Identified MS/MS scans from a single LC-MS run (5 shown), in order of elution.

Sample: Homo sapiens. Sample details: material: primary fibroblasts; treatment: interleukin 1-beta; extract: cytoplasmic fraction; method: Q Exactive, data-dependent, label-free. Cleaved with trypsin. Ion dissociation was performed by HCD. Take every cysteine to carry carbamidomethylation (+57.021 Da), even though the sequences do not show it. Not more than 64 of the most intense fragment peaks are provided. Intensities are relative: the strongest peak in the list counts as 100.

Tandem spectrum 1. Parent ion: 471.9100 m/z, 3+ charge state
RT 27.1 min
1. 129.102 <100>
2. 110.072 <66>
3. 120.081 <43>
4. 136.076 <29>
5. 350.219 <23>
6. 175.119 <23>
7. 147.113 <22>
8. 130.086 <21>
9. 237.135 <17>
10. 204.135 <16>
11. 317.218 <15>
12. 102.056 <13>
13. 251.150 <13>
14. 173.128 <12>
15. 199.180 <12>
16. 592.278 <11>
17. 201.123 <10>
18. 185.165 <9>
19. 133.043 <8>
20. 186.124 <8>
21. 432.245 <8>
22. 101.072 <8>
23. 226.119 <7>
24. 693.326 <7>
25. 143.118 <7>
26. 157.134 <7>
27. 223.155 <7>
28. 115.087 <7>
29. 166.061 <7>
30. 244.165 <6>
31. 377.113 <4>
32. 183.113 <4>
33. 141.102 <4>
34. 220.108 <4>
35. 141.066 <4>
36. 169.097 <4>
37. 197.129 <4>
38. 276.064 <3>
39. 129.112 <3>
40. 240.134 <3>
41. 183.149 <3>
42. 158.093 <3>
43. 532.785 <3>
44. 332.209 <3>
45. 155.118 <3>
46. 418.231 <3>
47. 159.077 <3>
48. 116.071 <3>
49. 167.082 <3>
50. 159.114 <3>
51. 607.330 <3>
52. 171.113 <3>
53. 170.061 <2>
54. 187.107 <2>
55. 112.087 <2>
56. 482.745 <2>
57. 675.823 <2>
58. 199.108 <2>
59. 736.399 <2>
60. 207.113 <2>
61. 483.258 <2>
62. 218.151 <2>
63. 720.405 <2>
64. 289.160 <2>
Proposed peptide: IVHLQETCDLGK via the M+1 peak
ID confidence: 0.90
PTMs: only the fixed ones
Fragment assignments:
1. 129.102 <100> y1-H2O
2. 110.072 <66> Imm-H
3. 120.081 <43> unassigned
4. 136.076 <29> unassigned
5. 350.219 <23> b3
6. 175.119 <23> unassigned
7. 147.113 <22> y1
8. 130.086 <21> y1-NH3
9. 237.135 <17> unassigned
10. 204.135 <16> y2
11. 317.218 <15> y3
12. 102.056 <13> Imm-E
13. 251.150 <13> unassigned
14. 173.128 <12> unassigned
15. 199.180 <12> unassigned
16. 592.278 <11> y5
17. 201.123 <10> unassigned
18. 185.165 <9> a2
19. 133.043 <8> Imm-C(cam)
20. 186.124 <8> y2-H2O
21. 432.245 <8> y4
22. 101.072 <8> Imm-Q
23. 226.119 <7> unassigned
24. 693.326 <7> y6
25. 143.118 <7> unassigned
26. 157.134 <7> unassigned
27. 223.155 <7> unassigned
28. 115.087 <7> unassigned
29. 166.061 <7> unassigned
30. 244.165 <6> unassigned
31. 377.113 <4> internal-TCD
32. 183.113 <4> unassigned
33. 141.102 <4> unassigned
34. 220.108 <4> unassigned
35. 141.066 <4> unassigned
36. 169.097 <4> unassigned
37. 197.129 <4> unassigned
38. 276.064 <3> unassigned
39. 129.112 <3> unassigned
40. 240.134 <3> unassigned
41. 183.149 <3> unassigned
42. 158.093 <3> unassigned
43. 532.785 <3> unassigned
44. 332.209 <3> b3-H2O
45. 155.118 <3> unassigned
46. 418.231 <3> unassigned
47. 159.077 <3> unassigned
48. 116.071 <3> unassigned
49. 167.082 <3> unassigned
50. 159.114 <3> y3++
51. 607.330 <3> unassigned
52. 171.113 <3> unassigned
53. 170.061 <2> unassigned
54. 187.107 <2> y2-NH3
55. 112.087 <2> unassigned
56. 482.745 <2> unassigned
57. 675.823 <2> unassigned
58. 199.108 <2> unassigned
59. 736.399 <2> unassigned
60. 207.113 <2> unassigned
61. 483.258 <2> unassigned
62. 218.151 <2> unassigned
63. 720.405 <2> b6
64. 289.160 <2> unassigned

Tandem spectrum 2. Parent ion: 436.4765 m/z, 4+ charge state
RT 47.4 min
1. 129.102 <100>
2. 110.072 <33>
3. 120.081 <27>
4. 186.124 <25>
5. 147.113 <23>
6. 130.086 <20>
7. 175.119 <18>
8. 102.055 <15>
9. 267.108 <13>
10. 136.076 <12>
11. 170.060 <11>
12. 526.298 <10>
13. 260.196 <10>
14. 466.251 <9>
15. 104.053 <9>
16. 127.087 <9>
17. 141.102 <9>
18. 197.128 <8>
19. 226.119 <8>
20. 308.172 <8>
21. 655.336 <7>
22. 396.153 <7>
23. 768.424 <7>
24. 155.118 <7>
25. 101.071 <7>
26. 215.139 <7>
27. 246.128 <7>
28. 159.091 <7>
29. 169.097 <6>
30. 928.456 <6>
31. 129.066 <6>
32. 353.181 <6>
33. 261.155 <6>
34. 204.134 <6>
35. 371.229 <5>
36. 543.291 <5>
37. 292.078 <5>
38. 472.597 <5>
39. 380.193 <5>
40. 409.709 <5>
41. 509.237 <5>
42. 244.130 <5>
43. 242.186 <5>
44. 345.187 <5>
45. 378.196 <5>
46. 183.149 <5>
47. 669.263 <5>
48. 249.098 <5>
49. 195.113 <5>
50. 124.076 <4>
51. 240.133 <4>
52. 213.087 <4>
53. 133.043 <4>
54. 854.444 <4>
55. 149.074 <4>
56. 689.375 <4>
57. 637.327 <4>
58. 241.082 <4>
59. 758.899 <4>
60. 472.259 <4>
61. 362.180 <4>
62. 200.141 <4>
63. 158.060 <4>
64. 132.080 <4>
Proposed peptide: NVKDKVMCIEHEIK
ID confidence: 0.90
PTMs: only the fixed ones
Fragment assignments:
1. 129.102 <100> y1-H2O
2. 110.072 <33> Imm-H
3. 120.081 <27> unassigned
4. 186.124 <25> a2
5. 147.113 <23> y1
6. 130.086 <20> y1-NH3
7. 175.119 <18> unassigned
8. 102.055 <15> Imm-E
9. 267.108 <13> unassigned
10. 136.076 <12> unassigned
11. 170.060 <11> unassigned
12. 526.298 <10> y4
13. 260.196 <10> y2
14. 466.251 <9> unassigned
15. 104.053 <9> Imm-M
16. 127.087 <9> unassigned
17. 141.102 <9> unassigned
18. 197.128 <8> unassigned
19. 226.119 <8> unassigned
20. 308.172 <8> unassigned
21. 655.336 <7> y5
22. 396.153 <7> internal-EHE
23. 768.424 <7> y6
24. 155.118 <7> unassigned
25. 101.071 <7> unassigned
26. 215.139 <7> unassigned
27. 246.128 <7> unassigned
28. 159.091 <7> unassigned
29. 169.097 <6> unassigned
30. 928.456 <6> y7
31. 129.066 <6> unassigned
32. 353.181 <6> unassigned
33. 261.155 <6> unassigned
34. 204.134 <6> unassigned
35. 371.229 <5> y3-H2O
36. 543.291 <5> unassigned
37. 292.078 <5> unassigned
38. 472.597 <5> unassigned
39. 380.193 <5> internal-IEH
40. 409.709 <5> unassigned
41. 509.237 <5> internal-IEHE
42. 244.130 <5> unassigned
43. 242.186 <5> y2-H2O
44. 345.187 <5> unassigned
45. 378.196 <5> unassigned
46. 183.149 <5> unassigned
47. 669.263 <5> unassigned
48. 249.098 <5> unassigned
49. 195.113 <5> unassigned
50. 124.076 <4> unassigned
51. 240.133 <4> unassigned
52. 213.087 <4> unassigned
53. 133.043 <4> Imm-C(cam)
54. 854.444 <4> unassigned
55. 149.074 <4> unassigned
56. 689.375 <4> unassigned
57. 637.327 <4> y5-H2O
58. 241.082 <4> unassigned
59. 758.899 <4> unassigned
60. 472.259 <4> unassigned
61. 362.180 <4> internal-IEH-H2O
62. 200.141 <4> unassigned
63. 158.060 <4> unassigned
64. 132.080 <4> unassigned

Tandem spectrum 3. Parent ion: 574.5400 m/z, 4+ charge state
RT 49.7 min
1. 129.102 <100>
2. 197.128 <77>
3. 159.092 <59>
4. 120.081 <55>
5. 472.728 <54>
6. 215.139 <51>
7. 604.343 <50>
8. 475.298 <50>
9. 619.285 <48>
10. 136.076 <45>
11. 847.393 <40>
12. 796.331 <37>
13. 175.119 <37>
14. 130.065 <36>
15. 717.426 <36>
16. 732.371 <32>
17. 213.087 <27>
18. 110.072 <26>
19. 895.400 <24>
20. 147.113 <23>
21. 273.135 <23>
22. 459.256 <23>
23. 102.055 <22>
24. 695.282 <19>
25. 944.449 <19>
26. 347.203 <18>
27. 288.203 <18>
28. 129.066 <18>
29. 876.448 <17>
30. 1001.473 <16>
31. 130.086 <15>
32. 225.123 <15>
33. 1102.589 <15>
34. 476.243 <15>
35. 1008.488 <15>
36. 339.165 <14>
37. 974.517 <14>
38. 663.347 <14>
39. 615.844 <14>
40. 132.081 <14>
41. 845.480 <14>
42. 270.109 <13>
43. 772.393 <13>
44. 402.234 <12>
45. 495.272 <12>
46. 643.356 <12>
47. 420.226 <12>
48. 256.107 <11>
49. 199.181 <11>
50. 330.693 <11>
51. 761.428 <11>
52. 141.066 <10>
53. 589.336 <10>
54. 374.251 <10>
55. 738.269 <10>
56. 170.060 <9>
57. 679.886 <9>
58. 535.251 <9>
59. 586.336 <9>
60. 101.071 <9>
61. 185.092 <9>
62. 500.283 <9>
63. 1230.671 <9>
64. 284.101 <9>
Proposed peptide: ELNWDDYKKQEQLETARK via the M+1 peak
ID confidence: 0.90
PTMs: none
Fragment assignments:
1. 129.102 <100> y1-H2O
2. 197.128 <77> unassigned
3. 159.092 <59> Imm-W
4. 120.081 <55> unassigned
5. 472.728 <54> unassigned
6. 215.139 <51> a2
7. 604.343 <50> y5
8. 475.298 <50> y4
9. 619.285 <48> unassigned
10. 136.076 <45> Imm-Y
11. 847.393 <40> unassigned
12. 796.331 <37> unassigned
13. 175.119 <37> unassigned
14. 130.065 <36> unassigned
15. 717.426 <36> y6
16. 732.371 <32> unassigned
17. 213.087 <27> unassigned
18. 110.072 <26> unassigned
19. 895.400 <24> unassigned
20. 147.113 <23> y1
21. 273.135 <23> unassigned
22. 459.256 <23> unassigned
23. 102.055 <22> a1
24. 695.282 <19> unassigned
25. 944.449 <19> unassigned
26. 347.203 <18> unassigned
27. 288.203 <18> unassigned
28. 129.066 <18> unassigned
29. 876.448 <17> y14++
30. 1001.473 <16> unassigned
31. 130.086 <15> y1-NH3
32. 225.123 <15> b2-H2O
33. 1102.589 <15> y9
34. 476.243 <15> unassigned
35. 1008.488 <15> unassigned
36. 339.165 <14> b3-H2O
37. 974.517 <14> y8
38. 663.347 <14> unassigned
39. 615.844 <14> y10++
40. 132.081 <14> unassigned
41. 845.480 <14> y7
42. 270.109 <13> unassigned
43. 772.393 <13> unassigned
44. 402.234 <12> unassigned
45. 495.272 <12> unassigned
46. 643.356 <12> unassigned
47. 420.226 <12> unassigned
48. 256.107 <11> unassigned
49. 199.181 <11> unassigned
50. 330.693 <11> unassigned
51. 761.428 <11> y12++
52. 141.066 <10> unassigned
53. 589.336 <10> unassigned
54. 374.251 <10> y3
55. 738.269 <10> unassigned
56. 170.060 <9> unassigned
57. 679.886 <9> y11++
58. 535.251 <9> unassigned
59. 586.336 <9> y5-H2O
60. 101.071 <9> Imm-Q
61. 185.092 <9> unassigned
62. 500.283 <9> unassigned
63. 1230.671 <9> y10
64. 284.101 <9> unassigned

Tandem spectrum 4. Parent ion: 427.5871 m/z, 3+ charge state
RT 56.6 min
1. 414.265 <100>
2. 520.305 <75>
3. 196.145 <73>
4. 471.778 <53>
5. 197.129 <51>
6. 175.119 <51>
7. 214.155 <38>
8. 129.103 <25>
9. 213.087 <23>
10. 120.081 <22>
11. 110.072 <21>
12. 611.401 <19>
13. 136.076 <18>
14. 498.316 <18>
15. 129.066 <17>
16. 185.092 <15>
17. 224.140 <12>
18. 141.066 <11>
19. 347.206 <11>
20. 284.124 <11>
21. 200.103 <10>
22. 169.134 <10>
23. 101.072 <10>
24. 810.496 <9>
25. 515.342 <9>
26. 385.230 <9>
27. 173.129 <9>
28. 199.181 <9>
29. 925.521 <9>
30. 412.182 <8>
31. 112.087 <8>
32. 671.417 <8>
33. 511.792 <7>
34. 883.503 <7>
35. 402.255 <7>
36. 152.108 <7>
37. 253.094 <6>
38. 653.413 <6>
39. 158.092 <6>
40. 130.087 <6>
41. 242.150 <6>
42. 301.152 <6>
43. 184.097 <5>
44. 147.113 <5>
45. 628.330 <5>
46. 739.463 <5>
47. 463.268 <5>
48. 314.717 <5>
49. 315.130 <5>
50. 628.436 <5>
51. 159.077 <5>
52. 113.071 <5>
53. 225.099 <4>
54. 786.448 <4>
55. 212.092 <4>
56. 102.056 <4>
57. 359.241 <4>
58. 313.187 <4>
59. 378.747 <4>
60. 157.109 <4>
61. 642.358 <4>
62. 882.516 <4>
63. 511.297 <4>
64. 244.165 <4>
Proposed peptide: QLPDAQLLARR
ID confidence: 0.99
PTMs: none
Fragment assignments:
1. 414.265 <100> y7++
2. 520.305 <75> y9++
3. 196.145 <73> unassigned
4. 471.778 <53> y8++
5. 197.129 <51> unassigned
6. 175.119 <51> y1
7. 214.155 <38> a2
8. 129.103 <25> unassigned
9. 213.087 <23> internal-PD
10. 120.081 <22> unassigned
11. 110.072 <21> unassigned
12. 611.401 <19> y5-NH3
13. 136.076 <18> unassigned
14. 498.316 <18> y4-NH3
15. 129.066 <17> unassigned
16. 185.092 <15> internal-PD-CO
17. 224.140 <12> b2-H2O
18. 141.066 <11> unassigned
19. 347.206 <11> y9+++
20. 284.124 <11> internal-PDA
21. 200.103 <10> internal-AQ
22. 169.134 <10> unassigned
23. 101.072 <10> a1
24. 810.496 <9> y7-NH3
25. 515.342 <9> y4
26. 385.230 <9> y3-NH3
27. 173.129 <9> unassigned
28. 199.181 <9> unassigned
29. 925.521 <9> y8-NH3
30. 412.182 <8> internal-PDAQ
31. 112.087 <8> Imm-R-NH3
32. 671.417 <8> unassigned
33. 511.792 <7> y9-NH3++
34. 883.503 <7> unassigned
35. 402.255 <7> y3
36. 152.108 <7> unassigned
37. 253.094 <6> unassigned
38. 653.413 <6> unassigned
39. 158.092 <6> y1-NH3
40. 130.087 <6> unassigned
41. 242.150 <6> b2
42. 301.152 <6> unassigned
43. 184.097 <5> unassigned
44. 147.113 <5> unassigned
45. 628.330 <5> unassigned
46. 739.463 <5> y6-NH3
47. 463.268 <5> y8-NH3++
48. 314.717 <5> y5++
49. 315.130 <5> internal-DAQ
50. 628.436 <5> unassigned
51. 159.077 <5> unassigned
52. 113.071 <5> unassigned
53. 225.099 <4> unassigned
54. 786.448 <4> unassigned
55. 212.092 <4> unassigned
56. 102.056 <4> unassigned
57. 359.241 <4> unassigned
58. 313.187 <4> internal-AQL
59. 378.747 <4> y6++
60. 157.109 <4> y1-H2O
61. 642.358 <4> unassigned
62. 882.516 <4> unassigned
63. 511.297 <4> y9-H2O++
64. 244.165 <4> unassigned

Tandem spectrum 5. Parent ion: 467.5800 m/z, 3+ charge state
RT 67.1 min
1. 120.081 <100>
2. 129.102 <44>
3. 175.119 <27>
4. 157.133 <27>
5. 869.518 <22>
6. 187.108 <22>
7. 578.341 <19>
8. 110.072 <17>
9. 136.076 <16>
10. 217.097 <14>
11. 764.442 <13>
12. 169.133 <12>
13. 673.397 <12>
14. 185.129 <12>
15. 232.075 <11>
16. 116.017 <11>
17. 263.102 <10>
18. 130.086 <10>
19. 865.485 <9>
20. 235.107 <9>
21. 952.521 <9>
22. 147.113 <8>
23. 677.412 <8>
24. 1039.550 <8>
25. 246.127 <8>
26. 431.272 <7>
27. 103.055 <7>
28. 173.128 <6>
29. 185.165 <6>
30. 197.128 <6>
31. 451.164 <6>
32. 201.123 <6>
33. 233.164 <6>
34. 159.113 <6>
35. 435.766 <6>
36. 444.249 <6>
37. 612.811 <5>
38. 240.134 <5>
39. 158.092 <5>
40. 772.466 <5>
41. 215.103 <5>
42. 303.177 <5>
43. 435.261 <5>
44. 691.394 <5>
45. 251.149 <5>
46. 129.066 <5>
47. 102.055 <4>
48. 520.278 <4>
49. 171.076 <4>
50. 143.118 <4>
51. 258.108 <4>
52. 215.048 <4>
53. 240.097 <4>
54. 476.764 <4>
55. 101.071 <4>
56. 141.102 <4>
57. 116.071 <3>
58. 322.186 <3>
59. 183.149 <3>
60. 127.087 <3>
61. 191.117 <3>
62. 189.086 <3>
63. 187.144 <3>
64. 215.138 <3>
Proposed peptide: FDVSSTSVFKQR
ID confidence: 0.90
PTMs: none
Fragment assignments:
1. 120.081 <100> Imm-F
2. 129.102 <44> unassigned
3. 175.119 <27> y1
4. 157.133 <27> unassigned
5. 869.518 <22> unassigned
6. 187.108 <22> unassigned
7. 578.341 <19> y4
8. 110.072 <17> unassigned
9. 136.076 <16> unassigned
10. 217.097 <14> unassigned
11. 764.442 <13> y6
12. 169.133 <12> unassigned
13. 673.397 <12> unassigned
14. 185.129 <12> unassigned
15. 232.075 <11> unassigned
16. 116.017 <11> unassigned
17. 263.102 <10> b2
18. 130.086 <10> unassigned
19. 865.485 <9> y7
20. 235.107 <9> a2
21. 952.521 <9> y8
22. 147.113 <8> unassigned
23. 677.412 <8> y5
24. 1039.550 <8> y9
25. 246.127 <8> unassigned
26. 431.272 <7> y3
27. 103.055 <7> unassigned
28. 173.128 <6> unassigned
29. 185.165 <6> unassigned
30. 197.128 <6> unassigned
31. 451.164 <6> unassigned
32. 201.123 <6> unassigned
33. 233.164 <6> unassigned
34. 159.113 <6> unassigned
35. 435.766 <6> unassigned
36. 444.249 <6> unassigned
37. 612.811 <5> unassigned
38. 240.134 <5> unassigned
39. 158.092 <5> y1-NH3
40. 772.466 <5> unassigned
41. 215.103 <5> unassigned
42. 303.177 <5> y2
43. 435.261 <5> unassigned
44. 691.394 <5> unassigned
45. 251.149 <5> unassigned
46. 129.066 <5> unassigned
47. 102.055 <4> unassigned
48. 520.278 <4> y9++
49. 171.076 <4> unassigned
50. 143.118 <4> unassigned
51. 258.108 <4> unassigned
52. 215.048 <4> unassigned
53. 240.097 <4> unassigned
54. 476.764 <4> y8++
55. 101.071 <4> Imm-Q
56. 141.102 <4> unassigned
57. 116.071 <3> unassigned
58. 322.186 <3> unassigned
59. 183.149 <3> unassigned
60. 127.087 <3> unassigned
61. 191.117 <3> unassigned
62. 189.086 <3> unassigned
63. 187.144 <3> unassigned
64. 215.138 <3> unassigned